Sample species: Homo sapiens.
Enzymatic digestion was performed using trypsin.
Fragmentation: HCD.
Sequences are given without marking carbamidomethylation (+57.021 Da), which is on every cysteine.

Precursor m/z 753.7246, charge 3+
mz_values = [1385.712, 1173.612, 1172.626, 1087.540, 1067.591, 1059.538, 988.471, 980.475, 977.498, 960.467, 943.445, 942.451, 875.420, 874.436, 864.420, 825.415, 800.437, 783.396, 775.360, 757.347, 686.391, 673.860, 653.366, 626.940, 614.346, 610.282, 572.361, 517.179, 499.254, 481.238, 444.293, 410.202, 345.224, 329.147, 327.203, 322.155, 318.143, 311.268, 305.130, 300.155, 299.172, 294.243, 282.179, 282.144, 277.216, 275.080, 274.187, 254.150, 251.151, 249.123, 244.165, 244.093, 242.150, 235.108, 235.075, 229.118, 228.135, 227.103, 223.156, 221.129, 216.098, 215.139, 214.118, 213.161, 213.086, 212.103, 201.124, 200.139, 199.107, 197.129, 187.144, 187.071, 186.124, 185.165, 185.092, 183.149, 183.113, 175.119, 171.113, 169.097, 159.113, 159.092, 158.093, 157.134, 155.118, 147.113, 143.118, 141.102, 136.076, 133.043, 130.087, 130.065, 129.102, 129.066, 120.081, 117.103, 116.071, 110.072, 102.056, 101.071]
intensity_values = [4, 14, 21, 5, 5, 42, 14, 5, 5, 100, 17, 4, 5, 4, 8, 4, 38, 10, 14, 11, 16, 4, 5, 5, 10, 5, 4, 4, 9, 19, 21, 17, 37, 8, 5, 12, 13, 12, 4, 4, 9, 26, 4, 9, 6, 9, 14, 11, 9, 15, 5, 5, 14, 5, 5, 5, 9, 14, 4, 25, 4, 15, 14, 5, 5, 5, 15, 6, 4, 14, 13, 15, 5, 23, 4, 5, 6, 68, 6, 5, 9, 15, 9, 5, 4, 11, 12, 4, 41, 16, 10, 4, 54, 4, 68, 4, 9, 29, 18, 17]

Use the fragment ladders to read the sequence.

Since the precursor at m/z 753.7246 has charge 3+, its neutral mass is 2258.152 Da.

The y series goes from the C-terminus, and its starting value is water plus a proton (19.018):
y1 175.119: +156.101 = R
y2 274.187: +99.068 = V
y3 345.224: +71.037 = A
y4 444.293: +99.069 = V
y6 686.391: +242.098 = a gap, perhaps N + Q
y7 800.437: +114.046 = N
y8 960.467: +160.030 = C(+57.02)
y9 1059.538: +99.071 = V
y10 1172.626: +113.088 = L/I
Beyond the last y ion, up to the whole peptide (MH+): 1086.53 = unidentified residues

b-ion ladder, read starting at the N-terminus, from a single proton (1.007):
b? 187.071: +186.064 = a gap, perhaps W, or A + D, or E + G
b? 300.155: +113.084 = L/I
b? 499.254: +199.099 = a gap, perhaps A + Q
b? 775.360: +276.106 = a gap, perhaps E + F
b? 874.436: +99.076 = V
b? 988.471: +114.035 = possibly N, or G + G
b? 1087.540: +99.069 = V

So far the sequence reads [186.064 Da]L[199.099 Da][276.106 Da]V[114.035 Da]VLVCN[242.098 Da]VAVR, with masses in place of the unread parts. L is written for L/I.

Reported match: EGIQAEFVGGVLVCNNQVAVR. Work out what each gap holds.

186.064 Da is EG, whose residues add up to 186.064.
199.099 Da is QA, whose residues add up to 199.096.
276.106 Da is EF, whose residues add up to 276.111.
114.035 Da is GG, whose residues add up to 114.043.
242.098 Da is NQ, whose residues add up to 242.102.
The peptide's calculated mass is 2258.148 Da.

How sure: high
Assigned peaks: 175.119: y_1 | 274.187: y_2 | 345.224: y_3 | 444.293: y_4 | 686.391: y_6 | 800.437: y_7 | 960.467: y_8 | 1059.538: y_9 | 1172.626: y_10 | 1385.712: y_13 | 187.071: b_2 | 300.155: b_3 | 499.254: b_5 | 775.360: b_7 | 874.436: b_8 | 988.471: b_10 | 1087.540: b_11 | 158.093: y_1-NH3 | 943.445: y_8-NH3 | 282.144: b_3-H2O | 410.202: b_4-H2O | 481.238: b_5-H2O | 610.282: b_6-H2O | 757.347: b_7-H2O | 102.056: a_1 | 143.118: int. GI-CO | 171.113: int. GI | 185.165: int. VL-CO | 200.139: int. QV-CO | 213.161: int. VL | 214.118: int. VGG | 228.135: int. QV | 242.150: int. IQ | 275.080: int. CN | 299.172: int. GIQ | 327.203: int. GGVL | 329.147: int. QAE | 517.179: int. CNNQ | 101.071: Imm-Q | 120.081: Imm-F | 133.043: Imm-C(cam)